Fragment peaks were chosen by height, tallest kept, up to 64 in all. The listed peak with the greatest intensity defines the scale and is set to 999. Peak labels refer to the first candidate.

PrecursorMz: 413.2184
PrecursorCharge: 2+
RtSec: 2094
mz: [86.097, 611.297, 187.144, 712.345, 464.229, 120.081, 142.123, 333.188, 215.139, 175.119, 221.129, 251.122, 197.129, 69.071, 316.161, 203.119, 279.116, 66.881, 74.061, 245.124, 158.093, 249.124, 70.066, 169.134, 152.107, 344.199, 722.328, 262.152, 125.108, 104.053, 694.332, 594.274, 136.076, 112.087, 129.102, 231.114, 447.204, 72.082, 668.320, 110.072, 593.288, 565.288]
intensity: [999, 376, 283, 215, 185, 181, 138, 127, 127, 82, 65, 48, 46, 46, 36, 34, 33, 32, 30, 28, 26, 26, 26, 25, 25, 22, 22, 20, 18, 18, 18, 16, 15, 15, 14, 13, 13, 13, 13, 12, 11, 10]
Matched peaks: 175.119 = y(1) +R, 262.152 = y(2) +S, 333.188 = y(3) +A, 464.229 = y(4) +M, 611.297 = y(5) +F, 712.345 = y(6) +T, 215.139 = b(2) +IT, 158.093 = y(1)-NH3, 245.124 = y(2)-NH3, 316.161 = y(3)-NH3, 447.204 = y(4)-NH3, 593.288 = y(5)-H2O, 594.274 = y(5)-NH3, 694.332 = y(6)-H2O, 197.129 = b(2)-H2O, 344.199 = b(3)-H2O, 187.144 = a(2), 221.129 = int TF-CO, 231.114 = int TF-H2O, 249.124 = int TF, 251.122 = int FM-CO, 279.116 = int FM, 74.061 = imm. T, 86.097 = imm. L/I, 104.053 = imm. M, 112.087 = imm. R-NH3, 120.081 = imm. F
Peptide call: ITFMASR
Chance of being right: 99%
Close rivals: none found
Modifications: none | Theoretical neutral mass: 824.4215 Da | Error: +1.0 ppm | Bond coverage: 6 of 6 | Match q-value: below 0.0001 | Protein match: Succinate--CoA ligase [ADP-forming] subunit beta (sucC, Q1D6I9) | Measured neutral mass: 824.422 Da | Residues the ladder does not order: none

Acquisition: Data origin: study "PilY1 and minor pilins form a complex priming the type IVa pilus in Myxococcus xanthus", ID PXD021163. In terms of species, the sample is from Myxococcus xanthus DK 1622. Experimental condition: strain: DK1622 derivative. Proteins were subjected to digestion with trypsin. These spectra were measured on Q Exactive.